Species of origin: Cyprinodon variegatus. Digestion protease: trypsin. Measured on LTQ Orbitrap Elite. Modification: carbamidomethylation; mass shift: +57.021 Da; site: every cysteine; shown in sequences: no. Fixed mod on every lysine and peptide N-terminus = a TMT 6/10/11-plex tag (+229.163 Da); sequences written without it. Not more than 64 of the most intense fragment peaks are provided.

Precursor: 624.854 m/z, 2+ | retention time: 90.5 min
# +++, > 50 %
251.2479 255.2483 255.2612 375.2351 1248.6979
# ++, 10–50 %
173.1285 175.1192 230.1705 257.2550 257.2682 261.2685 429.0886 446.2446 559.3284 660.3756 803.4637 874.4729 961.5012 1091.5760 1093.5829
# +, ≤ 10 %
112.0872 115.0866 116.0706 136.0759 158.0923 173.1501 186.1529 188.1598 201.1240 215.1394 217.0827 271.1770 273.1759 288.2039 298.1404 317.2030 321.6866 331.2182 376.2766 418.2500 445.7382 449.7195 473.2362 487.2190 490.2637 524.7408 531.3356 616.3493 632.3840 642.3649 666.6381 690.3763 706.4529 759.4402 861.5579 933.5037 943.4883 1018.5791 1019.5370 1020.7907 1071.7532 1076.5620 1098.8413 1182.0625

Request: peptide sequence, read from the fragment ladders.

The precursor's neutral mass is 1247.693 Da, given m/z 624.854 and charge 2+.

y ions in order from the C-terminus, measured from water plus a proton (19.018):
y1 175.1192: +156.1014 = R
y2 288.2039: +113.0847 = L/I
y3 375.2351: +87.0312 = S
y4 490.2637: +115.0286 = D
y6 690.3763: +200.1126 = possibly L/I + S, or T + V
y7 803.4637: +113.0874 = L/I
Step from the last y ion to MH+: 445.24 = possibly D + T, or E + S, after taking off the terminal +229.16

b ladder, starting at 1.007 for a proton, read from the N-terminus:
b1 317.2030: +316.1957 = S with the terminal +229.16
b2 446.2446: +129.0416 = E
b3 559.3284: +113.0838 = L/I
b4 660.3756: +101.0472 = T
b5 759.4402: +99.0646 = V
b6 874.4729: +115.0327 = D
b7 961.5012: +87.0283 = S
The last b ion falls 269.19 short of MH+ minus water, which corresponds to possibly L/I + R

Assigned peptide SELTVDSIR, theoretical mass 1247.692 Da. The masses do not tell L from I, so that choice is not read from the ladders.

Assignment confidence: 0.99
Assigned peaks: {"immonium R-NH3": 112.0872, "y1-NH3": 158.0923, "y1": 175.1192, "cleaved tag": 230.1705, "y2-NH3": 271.1770, "y2": 288.2039, "b1": 317.2030, "y3": 375.2351, "a2": 418.2500, "b2": 446.2446, "y4-NH3": 473.2362, "y4": 490.2637, "a3": 531.3356, "b3": 559.3284, "a4": 632.3840, "b4-H2O": 642.3649, "b4": 660.3756, "y6": 690.3763, "b5": 759.4402, "y7": 803.4637, "b6": 874.4729, "a7": 933.5037, "b7-H2O": 943.4883, "b7": 961.5012, "p": 1248.6979}